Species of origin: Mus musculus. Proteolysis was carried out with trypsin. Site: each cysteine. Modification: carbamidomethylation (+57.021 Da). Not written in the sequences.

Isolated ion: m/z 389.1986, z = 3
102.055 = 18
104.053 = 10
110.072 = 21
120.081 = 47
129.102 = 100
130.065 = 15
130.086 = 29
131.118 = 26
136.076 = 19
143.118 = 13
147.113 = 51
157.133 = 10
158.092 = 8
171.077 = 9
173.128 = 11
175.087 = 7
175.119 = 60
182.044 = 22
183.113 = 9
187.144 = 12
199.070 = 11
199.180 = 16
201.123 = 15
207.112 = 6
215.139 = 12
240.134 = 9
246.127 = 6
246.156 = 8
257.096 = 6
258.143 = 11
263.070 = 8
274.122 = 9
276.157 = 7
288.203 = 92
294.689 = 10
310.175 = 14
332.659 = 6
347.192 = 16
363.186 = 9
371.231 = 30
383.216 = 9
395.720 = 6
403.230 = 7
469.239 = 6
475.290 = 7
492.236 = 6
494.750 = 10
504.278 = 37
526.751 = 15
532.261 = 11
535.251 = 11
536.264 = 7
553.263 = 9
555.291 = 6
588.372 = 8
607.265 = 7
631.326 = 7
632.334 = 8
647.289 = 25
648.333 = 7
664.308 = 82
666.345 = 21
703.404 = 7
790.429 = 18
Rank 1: LDM(ox)SDLKAEK
Conf.: 99%
Other contenders: -
Modifications: oxidation on M3
Calculated monoisotopic mass: 1164.5696 Da
Precursor mass error: +3.7 ppm
Intensity explained: 30%
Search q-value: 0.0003
Order taken from the database: none
Annotated peaks: {"102.055": "E immonium", "104.053": "M immonium", "129.102": "y1-H2O+", "130.086": "y1-NH3+", "147.113": "y1+", "201.123": "a2+", "258.143": "y2-H2O+", "276.157": "y2+", "294.689": "y5++", "347.192": "y3+", "395.720": "y7++", "469.239": "y8++", "475.290": "y4+", "494.750": "y9-CH4SO++", "526.751": "y9++", "588.372": "y5+", "703.404": "y6+", "790.429": "y7+"}